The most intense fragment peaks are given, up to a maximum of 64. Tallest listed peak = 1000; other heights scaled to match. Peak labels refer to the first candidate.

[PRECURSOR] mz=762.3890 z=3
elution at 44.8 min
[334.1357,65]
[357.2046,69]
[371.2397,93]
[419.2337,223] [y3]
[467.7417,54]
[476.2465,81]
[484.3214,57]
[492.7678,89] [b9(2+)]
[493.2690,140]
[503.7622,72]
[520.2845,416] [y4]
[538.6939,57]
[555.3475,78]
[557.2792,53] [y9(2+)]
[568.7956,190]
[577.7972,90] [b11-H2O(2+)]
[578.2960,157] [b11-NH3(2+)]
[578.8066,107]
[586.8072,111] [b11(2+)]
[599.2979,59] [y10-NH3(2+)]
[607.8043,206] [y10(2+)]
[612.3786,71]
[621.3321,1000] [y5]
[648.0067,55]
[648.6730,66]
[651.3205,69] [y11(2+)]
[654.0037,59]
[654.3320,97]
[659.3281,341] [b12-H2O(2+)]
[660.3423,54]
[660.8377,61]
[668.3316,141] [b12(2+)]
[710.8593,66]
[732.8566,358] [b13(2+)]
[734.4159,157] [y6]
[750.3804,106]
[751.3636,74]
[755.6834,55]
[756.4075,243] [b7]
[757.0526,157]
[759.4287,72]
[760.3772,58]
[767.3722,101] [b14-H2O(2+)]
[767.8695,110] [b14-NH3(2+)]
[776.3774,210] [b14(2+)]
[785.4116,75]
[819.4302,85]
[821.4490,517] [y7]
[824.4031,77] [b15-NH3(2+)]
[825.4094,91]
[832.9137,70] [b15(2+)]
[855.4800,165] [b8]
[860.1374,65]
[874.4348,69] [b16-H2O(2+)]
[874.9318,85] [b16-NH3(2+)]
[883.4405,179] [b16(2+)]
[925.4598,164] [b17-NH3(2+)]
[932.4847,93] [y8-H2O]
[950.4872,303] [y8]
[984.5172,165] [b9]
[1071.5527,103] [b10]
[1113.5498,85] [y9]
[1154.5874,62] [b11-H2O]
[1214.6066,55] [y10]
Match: ANGRPLFVESTYESLTTPFR
P(correct): 99%
Also possible: none close
Modified residues: none; Calculated monoisotopic mass: 2284.1488 Da; Intensity explained: 72%; From protein: Major capsid protein (14, Q9B0A7); Protein positions: 194-213; Taxon: Mycobacterium phage; Precursor neutral mass: 2284.145 Da; Order not shown by the fragments: A1-F7, P18-R20

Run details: Sample source (organism): Mycobacterium phage Bxb1. Pelleted phage particles lysed in 5% SDS/TEAB, S-trap trypsin digestion, desalting; nanoElute 2 with Aurora C18 column, 60 min gradient, timsTOF Pro 2 DDA-PASEF. Experimental condition: material: purified phage particles; extract: SDS lysate, S-trap tryptic digest. Proteins were subjected to digestion with trypsin. The spectra were recorded on timsTOF Pro 2.